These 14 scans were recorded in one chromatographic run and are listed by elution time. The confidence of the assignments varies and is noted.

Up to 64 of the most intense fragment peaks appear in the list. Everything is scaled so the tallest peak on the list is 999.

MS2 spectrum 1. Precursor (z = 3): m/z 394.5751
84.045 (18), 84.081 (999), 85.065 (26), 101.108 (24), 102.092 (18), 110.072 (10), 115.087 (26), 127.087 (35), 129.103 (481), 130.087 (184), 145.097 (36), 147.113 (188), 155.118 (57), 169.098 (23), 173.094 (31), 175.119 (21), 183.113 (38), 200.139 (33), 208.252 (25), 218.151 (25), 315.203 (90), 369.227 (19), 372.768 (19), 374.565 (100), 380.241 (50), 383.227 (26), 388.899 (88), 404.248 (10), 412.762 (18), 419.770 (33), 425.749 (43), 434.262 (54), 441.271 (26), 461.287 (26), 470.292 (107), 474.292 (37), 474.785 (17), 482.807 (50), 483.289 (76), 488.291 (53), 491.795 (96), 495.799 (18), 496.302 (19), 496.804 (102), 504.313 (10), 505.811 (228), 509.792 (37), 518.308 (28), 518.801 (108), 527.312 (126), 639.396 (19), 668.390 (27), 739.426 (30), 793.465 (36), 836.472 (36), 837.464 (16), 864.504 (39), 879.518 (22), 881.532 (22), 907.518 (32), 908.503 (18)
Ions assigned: 84.081 (immonium K-NH3); 129.103 (y1-H2O); 147.113 (y1); 130.087 (y1-NH3); 527.312 (y10++); 518.801 (y10-NH3++); 491.795 (y9++); 315.203 (y3); 388.899 (precursor-NH3+++); 483.289 (y5); 434.262 (b8++); 425.749 (b8-NH3++); 864.504 (y8-NH3); 183.113 (b2-NH3); 509.792 (b10-NH3++); 793.465 (y7-NH3); 200.139 (b2); 518.308 (b10++); 441.271 (y8++); 218.151 (y2); 101.108 (a1); 881.532 (y8); 496.302 (internal AK[+43.0058]RP); 639.396 (y6)
Best match: KATAK[+43.0058]RPAPAK
Estimated probability: 0.90
Modified residues: carbamylation on K5
Molecular formula: C51H92N18O14
Observed mass: 1180.703 Da

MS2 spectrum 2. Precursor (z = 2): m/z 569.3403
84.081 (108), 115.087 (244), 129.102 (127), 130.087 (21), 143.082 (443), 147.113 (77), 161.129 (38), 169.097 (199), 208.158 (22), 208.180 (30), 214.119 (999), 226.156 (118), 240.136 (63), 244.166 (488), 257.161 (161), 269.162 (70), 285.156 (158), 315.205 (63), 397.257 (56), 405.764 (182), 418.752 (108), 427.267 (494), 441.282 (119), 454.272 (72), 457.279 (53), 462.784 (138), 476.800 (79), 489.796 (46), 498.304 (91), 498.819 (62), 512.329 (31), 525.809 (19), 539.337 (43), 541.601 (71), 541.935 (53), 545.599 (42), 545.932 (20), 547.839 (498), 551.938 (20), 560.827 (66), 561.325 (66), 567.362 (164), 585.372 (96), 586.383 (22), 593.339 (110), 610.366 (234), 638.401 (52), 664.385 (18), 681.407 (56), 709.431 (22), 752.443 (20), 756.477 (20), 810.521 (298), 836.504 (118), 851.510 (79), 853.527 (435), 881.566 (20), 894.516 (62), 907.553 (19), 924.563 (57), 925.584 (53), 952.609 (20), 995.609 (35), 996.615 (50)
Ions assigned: 214.119 (b3); 427.267 (y8++); 244.166 (y2); 143.082 (b2); 853.527 (y8); 115.087 (a2); 610.366 (internal PK[+43.0058]KAAA); 169.097 (internal AP); 257.161 (a4); 285.156 (b4); 462.784 (y9++); 129.102 (y1-H2O); 836.504 (y8-NH3); 226.156 (y2-H2O); 84.081 (immonium K-NH3); 418.752 (y8-NH3++); 585.372 (y6); 498.304 (y10++); 147.113 (y1); 454.272 (y9-NH3++); 269.162 (internal PK[+43.0058]); 561.325 (precursor-NH3++ isotope); 560.827 (precursor-NH3++); 315.205 (y3); 240.136 (internal AAP); 894.516 (b10); 924.563 (y9); 397.257 (internal PK[+43.0058]K); 681.407 (b7); 457.279 (y5); 489.796 (y10-NH3++); 995.609 (y10); 130.087 (y1-NH3); 752.443 (b8); 756.477 (y7); 664.385 (b7-NH3)
Best match: AAAAPK[+43.0058]KAAAPK
Estimated probability: 0.75
Observed mass: 1136.666 Da

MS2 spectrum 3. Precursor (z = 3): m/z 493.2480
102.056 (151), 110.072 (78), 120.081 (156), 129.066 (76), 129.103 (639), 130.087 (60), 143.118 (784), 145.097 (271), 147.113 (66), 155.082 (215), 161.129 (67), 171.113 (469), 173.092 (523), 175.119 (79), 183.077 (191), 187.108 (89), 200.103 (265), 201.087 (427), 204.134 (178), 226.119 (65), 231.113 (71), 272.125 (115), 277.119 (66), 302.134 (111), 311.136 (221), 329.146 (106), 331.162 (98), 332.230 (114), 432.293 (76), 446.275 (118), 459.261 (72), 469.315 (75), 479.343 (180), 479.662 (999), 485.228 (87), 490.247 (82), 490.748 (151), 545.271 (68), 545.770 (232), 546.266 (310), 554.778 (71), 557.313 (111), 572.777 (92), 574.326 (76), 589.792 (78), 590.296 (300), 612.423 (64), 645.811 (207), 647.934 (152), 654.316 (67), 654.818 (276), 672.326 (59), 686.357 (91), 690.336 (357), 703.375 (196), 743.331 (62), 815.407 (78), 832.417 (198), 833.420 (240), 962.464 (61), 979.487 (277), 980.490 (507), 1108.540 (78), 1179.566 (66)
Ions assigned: 143.118 (a2); 129.103 (y1-H2O); 171.113 (b2); 979.487 (y7); 311.136 (internal EAQ-H2O); 832.417 (y6); 703.375 (y5); 120.081 (immonium F); 102.056 (immonium E); 446.275 (y3); 272.125 (internal AEA); 332.230 (y2); 329.146 (internal EAQ); 490.247 (y7++); 589.792 (y9++); 574.326 (y4); 545.271 (y8-H2O++); 654.316 (y10++); 147.113 (y1); 962.464 (y7-NH3); 130.087 (y1-NH3)
Best match: VAEAQFEEQNK[+57.0215]K
Estimated probability: 0.70
Observed mass: 1476.722 Da

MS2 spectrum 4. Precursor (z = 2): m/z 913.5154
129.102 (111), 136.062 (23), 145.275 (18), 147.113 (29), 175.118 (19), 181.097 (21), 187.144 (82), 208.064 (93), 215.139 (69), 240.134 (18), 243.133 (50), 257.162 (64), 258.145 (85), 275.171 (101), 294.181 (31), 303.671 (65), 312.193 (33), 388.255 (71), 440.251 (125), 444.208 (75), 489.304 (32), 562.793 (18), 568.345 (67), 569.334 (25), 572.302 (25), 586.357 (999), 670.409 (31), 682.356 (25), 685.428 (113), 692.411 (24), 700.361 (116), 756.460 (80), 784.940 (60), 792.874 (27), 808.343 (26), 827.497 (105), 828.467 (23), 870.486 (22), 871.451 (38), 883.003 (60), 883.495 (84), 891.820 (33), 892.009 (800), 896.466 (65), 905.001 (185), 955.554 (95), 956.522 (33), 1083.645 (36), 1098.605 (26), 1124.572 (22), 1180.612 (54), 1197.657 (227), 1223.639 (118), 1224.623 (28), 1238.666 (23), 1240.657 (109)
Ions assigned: 586.357 (y5); 905.001 (precursor-NH3++); 440.251 (internal PTLQ); 1223.639 (b11-NH3); 700.361 (b6); 685.428 (y6); 129.102 (y1-H2O); 1240.657 (b11); 827.497 (y8); 275.171 (y2); 955.554 (y9); 258.145 (y2-NH3); 187.144 (a2); 756.460 (y7); 444.208 (b4); 388.255 (y3); 215.139 (b2); 568.345 (y5-H2O); 257.162 (y2-H2O); 312.193 (internal PTL); 489.304 (y4); 294.181 (internal PTL-H2O); 147.113 (y1); 569.334 (y5-NH3); 572.302 (b5); 682.356 (b6-H2O); 1124.572 (b10-NH3); 562.793 (b10-NH3++)
Best match: TLNDKQK[+43.0058]QAAVPTLQK
Estimated probability: 0.90
Modified residues: carbamylation on K7
Molecular formula: C78H136N24O26
Observed mass: 1825.016 Da

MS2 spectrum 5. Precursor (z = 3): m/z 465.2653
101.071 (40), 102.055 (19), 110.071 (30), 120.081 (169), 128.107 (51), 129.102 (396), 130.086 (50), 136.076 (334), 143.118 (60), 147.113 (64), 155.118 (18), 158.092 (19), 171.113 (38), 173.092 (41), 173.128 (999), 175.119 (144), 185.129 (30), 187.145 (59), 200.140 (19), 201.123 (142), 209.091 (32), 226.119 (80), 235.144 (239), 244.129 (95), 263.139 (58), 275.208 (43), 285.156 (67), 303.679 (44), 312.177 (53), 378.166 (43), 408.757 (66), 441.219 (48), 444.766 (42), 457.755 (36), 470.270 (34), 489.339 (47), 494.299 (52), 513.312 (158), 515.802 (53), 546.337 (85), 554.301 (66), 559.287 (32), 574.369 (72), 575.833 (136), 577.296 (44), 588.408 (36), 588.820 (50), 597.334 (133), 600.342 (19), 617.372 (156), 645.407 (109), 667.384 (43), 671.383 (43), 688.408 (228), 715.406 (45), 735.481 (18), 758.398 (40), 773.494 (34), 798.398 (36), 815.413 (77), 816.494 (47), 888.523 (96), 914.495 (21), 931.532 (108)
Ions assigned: 173.128 (a2); 136.076 (immonium Y); 235.144 (internal YV-CO); 688.408 (y6); 617.372 (y5); 175.119 (y1); 201.123 (b2); 597.334 (y10++); 931.532 (y8); 244.129 (internal DK); 546.337 (y4); 408.757 (y7++); 263.139 (internal YV); 515.802 (y9++); 588.820 (y10-NH3++); 671.383 (y6-NH3); 378.166 (internal YVD); 457.755 (y8-NH3++); 914.495 (y8-NH3); 158.092 (y1-NH3); 200.140 (internal KA); 600.342 (y5-NH3)
Best match: SIYVDKAASLK[+43.0058]R
Estimated probability: 0.80
Observed mass: 1392.774 Da

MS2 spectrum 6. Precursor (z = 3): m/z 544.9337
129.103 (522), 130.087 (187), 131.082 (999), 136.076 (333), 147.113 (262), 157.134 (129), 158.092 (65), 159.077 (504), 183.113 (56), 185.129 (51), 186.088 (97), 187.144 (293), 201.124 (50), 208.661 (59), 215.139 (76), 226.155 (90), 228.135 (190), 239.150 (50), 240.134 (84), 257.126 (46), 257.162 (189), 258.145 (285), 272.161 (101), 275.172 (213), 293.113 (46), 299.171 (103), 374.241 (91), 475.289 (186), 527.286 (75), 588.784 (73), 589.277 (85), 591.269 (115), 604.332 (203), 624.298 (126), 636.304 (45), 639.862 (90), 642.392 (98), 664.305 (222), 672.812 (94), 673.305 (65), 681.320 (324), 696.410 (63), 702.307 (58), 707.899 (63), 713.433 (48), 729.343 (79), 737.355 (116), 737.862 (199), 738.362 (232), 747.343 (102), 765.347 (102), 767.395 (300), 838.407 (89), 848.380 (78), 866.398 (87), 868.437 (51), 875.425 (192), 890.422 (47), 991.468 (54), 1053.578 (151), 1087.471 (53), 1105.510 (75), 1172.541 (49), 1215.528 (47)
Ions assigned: nothing assigned
Best match: unidentified
Observed mass: 1631.779 Da

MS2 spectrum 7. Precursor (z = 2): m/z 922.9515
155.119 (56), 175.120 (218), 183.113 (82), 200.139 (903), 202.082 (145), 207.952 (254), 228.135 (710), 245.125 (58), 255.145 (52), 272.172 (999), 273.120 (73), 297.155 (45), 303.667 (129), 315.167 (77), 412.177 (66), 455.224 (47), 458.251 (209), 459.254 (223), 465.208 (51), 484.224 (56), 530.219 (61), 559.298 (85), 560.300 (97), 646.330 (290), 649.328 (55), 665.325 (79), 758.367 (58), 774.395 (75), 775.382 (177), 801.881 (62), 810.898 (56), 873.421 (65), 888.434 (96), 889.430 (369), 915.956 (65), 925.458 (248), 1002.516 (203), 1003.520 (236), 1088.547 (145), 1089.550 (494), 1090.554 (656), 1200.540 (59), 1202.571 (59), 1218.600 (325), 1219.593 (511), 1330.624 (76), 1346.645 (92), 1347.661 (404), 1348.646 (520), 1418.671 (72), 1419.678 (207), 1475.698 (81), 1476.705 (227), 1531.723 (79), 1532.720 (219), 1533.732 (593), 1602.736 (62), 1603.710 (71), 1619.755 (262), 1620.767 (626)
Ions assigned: 272.172 (y2); 200.139 (a2); 228.135 (b2); 1090.554 (y9 isotope); 1089.550 (y9); 889.430 (y7); 646.330 (y5); 1003.520 (y8 isotope); 175.120 (y1); 458.251 (y3); 1002.516 (y8); 775.382 (y6); 202.082 (internal SGG); 559.298 (y4); 315.167 (b3); 273.120 (internal SGGA); 412.177 (b5-NH3); 255.145 (y2-NH3); 297.155 (b3-H2O)
Best match: NLSGGAQQSLNQ[+0.9840]STWPR
Estimated probability: 0.50
Competing matches: NLSGGAQQSLN[+0.9840]QSTWPR [0.45]
Positional isomers that this scan does not fully resolve.
Observed mass: 1843.888 Da

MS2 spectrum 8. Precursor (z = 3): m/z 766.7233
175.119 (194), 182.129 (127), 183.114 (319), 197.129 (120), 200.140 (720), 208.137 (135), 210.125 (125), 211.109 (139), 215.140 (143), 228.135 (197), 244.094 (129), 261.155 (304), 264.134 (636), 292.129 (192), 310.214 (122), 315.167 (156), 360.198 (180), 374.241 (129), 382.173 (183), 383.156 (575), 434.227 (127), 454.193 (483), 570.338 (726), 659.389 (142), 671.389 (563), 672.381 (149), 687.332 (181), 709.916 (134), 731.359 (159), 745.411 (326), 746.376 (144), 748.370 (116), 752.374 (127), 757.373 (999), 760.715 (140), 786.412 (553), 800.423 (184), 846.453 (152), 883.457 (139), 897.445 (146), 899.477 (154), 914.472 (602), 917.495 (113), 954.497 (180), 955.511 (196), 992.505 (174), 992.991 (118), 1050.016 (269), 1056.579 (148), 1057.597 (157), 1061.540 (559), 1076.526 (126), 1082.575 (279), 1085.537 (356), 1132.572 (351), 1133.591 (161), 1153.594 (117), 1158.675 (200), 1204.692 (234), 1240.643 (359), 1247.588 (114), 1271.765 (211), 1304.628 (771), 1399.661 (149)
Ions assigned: nothing assigned
Best match: none found
Observed mass: 2297.148 Da

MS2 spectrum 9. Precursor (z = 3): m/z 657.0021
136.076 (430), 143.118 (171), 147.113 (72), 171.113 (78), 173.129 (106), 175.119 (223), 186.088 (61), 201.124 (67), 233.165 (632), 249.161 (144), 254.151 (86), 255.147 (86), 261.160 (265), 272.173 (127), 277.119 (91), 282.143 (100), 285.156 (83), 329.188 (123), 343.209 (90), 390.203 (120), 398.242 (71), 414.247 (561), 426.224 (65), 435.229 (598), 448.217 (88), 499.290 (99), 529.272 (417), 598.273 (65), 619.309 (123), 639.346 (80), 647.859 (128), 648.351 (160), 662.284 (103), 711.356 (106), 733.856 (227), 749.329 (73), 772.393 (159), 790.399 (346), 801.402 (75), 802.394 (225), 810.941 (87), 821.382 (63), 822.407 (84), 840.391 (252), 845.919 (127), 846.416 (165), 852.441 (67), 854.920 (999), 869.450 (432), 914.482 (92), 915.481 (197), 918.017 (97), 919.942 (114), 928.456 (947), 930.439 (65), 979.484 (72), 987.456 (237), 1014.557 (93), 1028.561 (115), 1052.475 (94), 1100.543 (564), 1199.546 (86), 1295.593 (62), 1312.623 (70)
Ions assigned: 854.920 (y14++); 928.456 (y15++); 233.165 (a2); 435.229 (y8++); 1100.543 (b8); 414.247 (y4); 869.450 (y8); 136.076 (immonium Y); 529.272 (y5); 790.399 (y13++); 261.160 (b2); 175.119 (y1); 846.416 (y14-H2O++ isotope); 772.393 (y7); 272.173 (y2); 845.919 (y14-H2O++); 619.309 (y15+++); 329.188 (y6++); 390.203 (b3); 919.942 (y15-NH3++); 277.119 (internal FE); 343.209 (y3); 255.147 (y2-NH3); 1312.623 (b10); 426.224 (y8-H2O++); 1295.593 (b10-NH3)
Best match: IFEVYRYD[+14.0157]PDKDAAPR
Estimated probability: 0.45
Competing matches: IFEVYR[+14.0157]YDPDKDAAPR [0.25]
Positional isomers that this scan does not fully resolve.
Observed mass: 1967.984 Da

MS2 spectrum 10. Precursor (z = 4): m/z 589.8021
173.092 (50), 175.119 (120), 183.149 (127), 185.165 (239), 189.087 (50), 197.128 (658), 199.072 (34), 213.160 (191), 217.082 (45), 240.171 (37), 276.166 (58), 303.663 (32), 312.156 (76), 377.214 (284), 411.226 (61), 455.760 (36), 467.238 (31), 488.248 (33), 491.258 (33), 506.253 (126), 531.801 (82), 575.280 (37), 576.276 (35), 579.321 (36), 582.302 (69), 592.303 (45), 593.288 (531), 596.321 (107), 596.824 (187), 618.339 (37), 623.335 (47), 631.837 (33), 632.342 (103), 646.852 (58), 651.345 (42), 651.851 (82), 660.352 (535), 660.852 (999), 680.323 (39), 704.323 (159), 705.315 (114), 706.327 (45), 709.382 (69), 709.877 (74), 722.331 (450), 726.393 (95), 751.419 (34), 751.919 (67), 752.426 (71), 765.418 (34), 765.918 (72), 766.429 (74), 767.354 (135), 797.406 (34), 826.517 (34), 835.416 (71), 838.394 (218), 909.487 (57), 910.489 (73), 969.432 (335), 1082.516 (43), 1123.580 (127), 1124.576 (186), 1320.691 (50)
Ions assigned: 593.288 (y5); 722.331 (y6); 377.214 (y3); 704.323 (y6-H2O); 506.253 (y4); 175.119 (y1); 835.416 (y7); 276.166 (y2); 575.280 (y5-H2O); 488.248 (y4-H2O)
Best match: [+57.0215]-IMDVLGRPIDEAGPIESETTR
Estimated probability: 0.10
Competing matches: IMD[+57.0215]VLGRPIDEAGPIESETTR [0.10]; IMDVLGRPID[+57.0215]EAGPIESETTR [0.05]; IMDVLGRPIDE[+57.0215]AGPIESETTR [0.05]
Positional isomers that this scan does not fully resolve.
Observed mass: 2355.179 Da

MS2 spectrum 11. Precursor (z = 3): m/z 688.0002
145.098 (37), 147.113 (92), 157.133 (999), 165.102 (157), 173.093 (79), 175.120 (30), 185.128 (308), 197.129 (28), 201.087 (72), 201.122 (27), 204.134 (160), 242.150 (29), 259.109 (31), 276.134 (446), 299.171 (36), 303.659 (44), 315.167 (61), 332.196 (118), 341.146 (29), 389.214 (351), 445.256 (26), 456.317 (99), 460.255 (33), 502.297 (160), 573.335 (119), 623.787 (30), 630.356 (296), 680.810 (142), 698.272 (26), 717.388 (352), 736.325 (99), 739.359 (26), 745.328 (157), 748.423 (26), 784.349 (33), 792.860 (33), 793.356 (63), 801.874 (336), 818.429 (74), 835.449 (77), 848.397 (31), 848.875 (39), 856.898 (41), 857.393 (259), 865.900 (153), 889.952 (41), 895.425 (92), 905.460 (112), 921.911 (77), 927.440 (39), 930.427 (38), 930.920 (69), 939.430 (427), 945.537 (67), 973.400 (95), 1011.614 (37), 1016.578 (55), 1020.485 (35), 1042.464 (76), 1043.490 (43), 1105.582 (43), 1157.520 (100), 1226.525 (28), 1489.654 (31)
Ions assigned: nothing assigned
Best match: not identified
Observed mass: 2060.979 Da

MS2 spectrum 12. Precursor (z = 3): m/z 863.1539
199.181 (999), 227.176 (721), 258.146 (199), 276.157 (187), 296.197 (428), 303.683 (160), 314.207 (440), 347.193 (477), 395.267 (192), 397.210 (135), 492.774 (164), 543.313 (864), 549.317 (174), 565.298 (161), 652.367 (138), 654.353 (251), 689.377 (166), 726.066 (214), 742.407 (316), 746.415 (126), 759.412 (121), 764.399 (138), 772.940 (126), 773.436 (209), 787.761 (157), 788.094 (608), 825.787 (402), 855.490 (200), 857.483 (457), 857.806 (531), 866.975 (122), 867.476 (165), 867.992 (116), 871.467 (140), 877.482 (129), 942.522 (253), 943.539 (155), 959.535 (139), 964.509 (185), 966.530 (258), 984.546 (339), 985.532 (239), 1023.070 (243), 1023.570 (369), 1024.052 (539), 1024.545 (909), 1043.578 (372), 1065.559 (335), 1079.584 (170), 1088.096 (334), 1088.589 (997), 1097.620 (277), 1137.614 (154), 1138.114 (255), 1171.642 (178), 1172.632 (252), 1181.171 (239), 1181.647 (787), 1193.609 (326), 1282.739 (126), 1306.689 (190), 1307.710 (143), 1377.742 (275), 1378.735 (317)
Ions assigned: nothing assigned
Best match: none found
Observed mass: 2586.440 Da

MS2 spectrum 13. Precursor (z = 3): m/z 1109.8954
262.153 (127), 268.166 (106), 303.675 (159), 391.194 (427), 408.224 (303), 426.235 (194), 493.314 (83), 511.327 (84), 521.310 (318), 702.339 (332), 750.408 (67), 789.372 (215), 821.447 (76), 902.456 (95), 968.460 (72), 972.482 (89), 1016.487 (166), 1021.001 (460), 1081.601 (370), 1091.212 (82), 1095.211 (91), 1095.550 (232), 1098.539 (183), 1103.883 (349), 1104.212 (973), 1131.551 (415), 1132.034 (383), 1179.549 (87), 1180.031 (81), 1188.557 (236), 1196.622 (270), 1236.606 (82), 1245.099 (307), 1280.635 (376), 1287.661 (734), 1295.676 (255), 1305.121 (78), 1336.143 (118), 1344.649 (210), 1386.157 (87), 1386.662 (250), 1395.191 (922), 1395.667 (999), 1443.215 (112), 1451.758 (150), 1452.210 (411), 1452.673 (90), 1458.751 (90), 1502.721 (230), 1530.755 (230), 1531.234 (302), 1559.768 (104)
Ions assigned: 1104.212 (precursor-NH3+++); 1395.191 (y26++); 1287.661 (y12); 391.194 (y3); 1131.551 (y21++); 1280.635 (y24++); 1103.883 (precursor-H2O+++); 702.339 (y6); 521.310 (b6-H2O); 1245.099 (y23++); 408.224 (b5-H2O); 1386.662 (y26-NH3++); 1188.557 (y22++); 1530.755 (y29++); 789.372 (y7); 1344.649 (y25++); 426.235 (b5); 1016.487 (y9); 262.153 (y2); 1336.143 (y25-NH3++); 1443.215 (y27-NH3++); 268.166 (b3); 902.456 (y8); 1179.549 (y22-H2O++); 1386.157 (y26-H2O++); 1236.606 (y23-NH3++); 1180.031 (y22-NH3++); 821.447 (b9-H2O); 750.408 (b8-H2O)
Best match: GPLGTITQAINPLVNVANNDGTLNLSPVDESR with a potassium ion in place of a proton (+37.956 Da) (unlocalised)
Estimated probability: 0.40
Observed mass: 3326.664 Da

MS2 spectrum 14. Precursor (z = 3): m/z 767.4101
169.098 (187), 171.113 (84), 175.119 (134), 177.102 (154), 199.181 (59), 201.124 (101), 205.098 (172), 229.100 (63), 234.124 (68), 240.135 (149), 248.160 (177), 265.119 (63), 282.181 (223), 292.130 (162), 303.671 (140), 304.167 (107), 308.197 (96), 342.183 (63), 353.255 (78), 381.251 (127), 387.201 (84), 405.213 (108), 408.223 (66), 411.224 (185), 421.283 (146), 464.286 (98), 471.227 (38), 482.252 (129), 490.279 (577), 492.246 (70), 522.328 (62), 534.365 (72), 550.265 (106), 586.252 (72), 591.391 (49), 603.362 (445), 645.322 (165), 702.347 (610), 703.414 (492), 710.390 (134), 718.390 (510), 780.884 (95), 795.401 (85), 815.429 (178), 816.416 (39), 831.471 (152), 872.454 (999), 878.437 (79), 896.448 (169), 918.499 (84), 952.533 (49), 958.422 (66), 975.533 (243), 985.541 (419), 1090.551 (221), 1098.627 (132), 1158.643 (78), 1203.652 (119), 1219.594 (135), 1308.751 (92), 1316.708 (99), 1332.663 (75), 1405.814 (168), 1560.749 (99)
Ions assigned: 490.279 (y4); 718.390 (y6); 603.362 (y5); 975.533 (y9); 282.181 (internal IPA); 1090.551 (y10); 831.471 (y7); 240.135 (b3-H2O); 1219.594 (y11); 175.119 (y1); 381.251 (internal PAIV); 1560.749 (y14); 780.884 (y14++); 918.499 (y8); 1332.663 (y12); 586.252 (internal PMLED); 408.223 (b5-H2O); 342.183 (internal PML); 471.227 (internal PMLE)
Best match: GSIPAIVTPMLEDGSLDLPAFR as its M+1 isotope
Estimated probability: 0.99
Modified residues: none
Molecular formula: C103H167N25O32S
Observed mass: 2299.208 Da (M+1 peak)

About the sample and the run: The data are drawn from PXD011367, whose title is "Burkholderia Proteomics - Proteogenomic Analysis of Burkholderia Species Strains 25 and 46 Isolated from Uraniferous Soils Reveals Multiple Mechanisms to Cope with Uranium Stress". Organism: Burkholderia sp. H5.7(2011). The peptides come from proteins digested with trypsin. Measurements were performed with Q Exactive as the instrument.